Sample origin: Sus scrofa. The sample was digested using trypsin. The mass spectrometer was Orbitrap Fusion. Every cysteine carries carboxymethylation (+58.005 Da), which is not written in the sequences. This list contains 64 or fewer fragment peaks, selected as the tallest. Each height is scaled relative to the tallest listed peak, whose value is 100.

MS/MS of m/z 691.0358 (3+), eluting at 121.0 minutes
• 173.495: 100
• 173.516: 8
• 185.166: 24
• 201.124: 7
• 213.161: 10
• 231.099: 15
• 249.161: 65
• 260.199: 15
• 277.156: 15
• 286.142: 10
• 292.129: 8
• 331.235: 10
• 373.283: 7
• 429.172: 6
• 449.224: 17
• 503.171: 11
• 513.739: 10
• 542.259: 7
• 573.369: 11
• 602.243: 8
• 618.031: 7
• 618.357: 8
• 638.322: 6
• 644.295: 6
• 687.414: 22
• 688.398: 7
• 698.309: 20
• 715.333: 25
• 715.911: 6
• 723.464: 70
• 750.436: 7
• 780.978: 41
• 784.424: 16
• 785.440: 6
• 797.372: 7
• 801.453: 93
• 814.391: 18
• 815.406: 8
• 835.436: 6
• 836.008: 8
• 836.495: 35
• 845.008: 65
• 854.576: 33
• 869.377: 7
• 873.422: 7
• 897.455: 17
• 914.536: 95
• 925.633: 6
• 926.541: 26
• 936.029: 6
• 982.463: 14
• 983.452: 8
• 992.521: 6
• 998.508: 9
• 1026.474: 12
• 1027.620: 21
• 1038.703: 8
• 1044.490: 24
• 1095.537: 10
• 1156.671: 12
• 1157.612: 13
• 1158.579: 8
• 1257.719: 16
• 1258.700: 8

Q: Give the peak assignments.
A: y2 260.199 | y3 373.283 | y5 573.369 | y6 687.414 | y7 801.453 | y8 914.536 | y9 1027.620 | y10 1156.671 | y11 1257.719 | b2 213.161 | b6 644.295 | b7 715.333 | b8 814.391 | b10 1044.490 | y7-NH3 784.424 | b7-NH3 698.309 | b8-NH3 797.372 | b10-H2O 1026.474 | a2 185.166 | DAV internal 286.142

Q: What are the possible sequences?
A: IVDNSDAVTEILNNAELLK (very strong, 99%)

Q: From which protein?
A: 26S proteasome non-ATPase regulatory subunit 5 (PSMD5, A0A4X1UT36), residues 110 to 128 (shared; other genes: 14).

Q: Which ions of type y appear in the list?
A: y2, y3, y5, y6, y7, y8, y9, y10 and y11.